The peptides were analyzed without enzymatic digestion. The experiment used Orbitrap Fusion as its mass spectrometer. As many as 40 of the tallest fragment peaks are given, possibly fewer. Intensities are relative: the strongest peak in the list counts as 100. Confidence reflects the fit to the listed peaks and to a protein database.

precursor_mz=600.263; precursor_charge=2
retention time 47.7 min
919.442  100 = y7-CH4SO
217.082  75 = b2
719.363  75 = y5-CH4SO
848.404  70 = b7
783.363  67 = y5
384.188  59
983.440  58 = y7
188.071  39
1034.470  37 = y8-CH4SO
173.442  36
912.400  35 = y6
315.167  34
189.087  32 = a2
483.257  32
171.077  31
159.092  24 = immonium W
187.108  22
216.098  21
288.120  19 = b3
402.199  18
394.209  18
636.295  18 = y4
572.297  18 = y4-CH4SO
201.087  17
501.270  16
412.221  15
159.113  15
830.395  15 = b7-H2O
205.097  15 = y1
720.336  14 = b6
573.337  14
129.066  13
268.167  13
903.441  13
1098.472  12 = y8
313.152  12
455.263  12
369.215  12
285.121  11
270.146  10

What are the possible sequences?
TDAEFRQM(ox)W [99%]

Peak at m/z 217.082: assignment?
m/z 217.082 represents b2, namely the first 2 residues (TD), charge 1+.

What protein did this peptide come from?
Coatomer subunit beta (COPB1, P53618), residues 836 to 844.